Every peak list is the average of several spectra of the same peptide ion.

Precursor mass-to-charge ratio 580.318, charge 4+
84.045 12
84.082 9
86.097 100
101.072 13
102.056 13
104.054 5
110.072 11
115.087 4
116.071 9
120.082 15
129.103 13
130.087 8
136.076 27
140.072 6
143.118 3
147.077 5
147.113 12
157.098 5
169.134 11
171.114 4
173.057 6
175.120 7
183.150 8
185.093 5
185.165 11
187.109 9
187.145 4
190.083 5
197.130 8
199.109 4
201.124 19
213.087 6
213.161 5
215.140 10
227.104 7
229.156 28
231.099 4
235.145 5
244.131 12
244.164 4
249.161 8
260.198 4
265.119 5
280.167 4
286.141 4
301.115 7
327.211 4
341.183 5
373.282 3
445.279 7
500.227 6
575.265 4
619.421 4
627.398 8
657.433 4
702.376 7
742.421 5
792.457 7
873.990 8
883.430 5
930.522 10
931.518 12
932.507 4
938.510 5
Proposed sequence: ETLVEYGFRLPSALDNRPLK
P(correct): 90%
Other possibilities: -
Chemical formula: C105H168N28O31
Cleavages seen: 8 of 19
Protein match: UvrABC system protein B (uvrB, P0A8F8)
Location: 359-378
Taxon: Escherichia coli
Interpreted peaks: immonium E-H2O (84.045), immonium K-NH3 (84.082), immonium L/I (86.097), a_1 (102.056), immonium F (120.082), y_1-H2O (129.103), y_1-NH3 (130.087), immonium Y (136.076), y_1 (147.113), b_2-H2O (213.087), b_2 (231.099), y_2 (260.198), y_5 (627.398), y_6 (742.421), y_14++ (792.457), y_15++ (873.990), y_16++ (938.510)

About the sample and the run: The biological material was derived from Escherichia coli. Dissociation method: HCD.